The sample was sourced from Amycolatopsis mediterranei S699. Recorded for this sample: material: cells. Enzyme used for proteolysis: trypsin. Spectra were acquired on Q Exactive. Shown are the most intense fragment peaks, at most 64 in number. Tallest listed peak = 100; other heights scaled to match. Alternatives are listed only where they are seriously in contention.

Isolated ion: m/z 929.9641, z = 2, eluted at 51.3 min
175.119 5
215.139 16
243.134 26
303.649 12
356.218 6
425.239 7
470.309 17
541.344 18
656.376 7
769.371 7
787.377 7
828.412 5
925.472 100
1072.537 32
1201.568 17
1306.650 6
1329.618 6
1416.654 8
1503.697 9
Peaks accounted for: 175.12 [y(1)+ +R]; 470.31 [y(4)+ +PVV]; 541.34 [y(5)+ +A]; 656.38 [y(6)+ +D]; 828.41 [y(8)+ +GD]; 925.47 [y(9)+ +P]; 1072.54 [y(10)+ +F]; 1201.57 [y(11)+ +E]; 1329.62 [y(12)+ +Q]; 1416.65 [y(13)+ +S]; 1503.70 [y(14)+ +S]; 243.13 [b(2)+ +EL]; 356.22 [b(3)+ +L]; 787.38 [b(7)+]; 425.24 [b(4)-H2O+]; 769.37 [b(7)-H2O+]; 215.14 [a(2)+]
Suggested sequence: ELLSSQEFPGDDAPVVR
How sure: firm
Alternatives: n/a
Precursor error: +1.5 ppm | Share of listed intensity explained: 94% | Cleavages seen: 12 of 16 | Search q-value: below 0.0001 | Taxon: Amycolatopsis mediterranei